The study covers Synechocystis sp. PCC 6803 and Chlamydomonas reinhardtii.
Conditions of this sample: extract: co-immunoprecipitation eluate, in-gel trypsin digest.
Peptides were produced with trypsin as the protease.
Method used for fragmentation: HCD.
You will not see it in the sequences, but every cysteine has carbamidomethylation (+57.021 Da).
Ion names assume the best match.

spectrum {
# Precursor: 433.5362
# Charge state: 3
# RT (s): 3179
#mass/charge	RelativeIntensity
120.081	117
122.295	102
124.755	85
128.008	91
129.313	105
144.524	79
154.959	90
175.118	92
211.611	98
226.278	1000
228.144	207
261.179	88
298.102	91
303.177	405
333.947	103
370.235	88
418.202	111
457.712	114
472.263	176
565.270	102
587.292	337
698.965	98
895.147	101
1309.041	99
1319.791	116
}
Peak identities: 175.118 (y1+ +R) | 303.177 (y2+ +Q) | 418.202 (y3+ +D) | 565.270 (y4+ +F) | 228.144 (b2+ +RA) | 472.263 (b4+ +PF) | 587.292 (b5+ +D) | 120.081 (imm(F))
Candidate: RAPFDM(ox)FDQR
Estimated confidence: confident
Mods: oxidation on M6
Molecular formula: C56H83N17O17S
Monoisotopic mass: 1297.5874 Da
Mass error: -0.4 ppm
Explained intensity: 38%
Bonds covered: 7 of 9
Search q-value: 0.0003
From protein: Histidine kinase/HSP90-like ATPase domain-containing protein (CHLRE_09g386750v5, A8J1U1)
Residues: 319-328
Order not fixed by the main ion series: R1-A2, P3-F4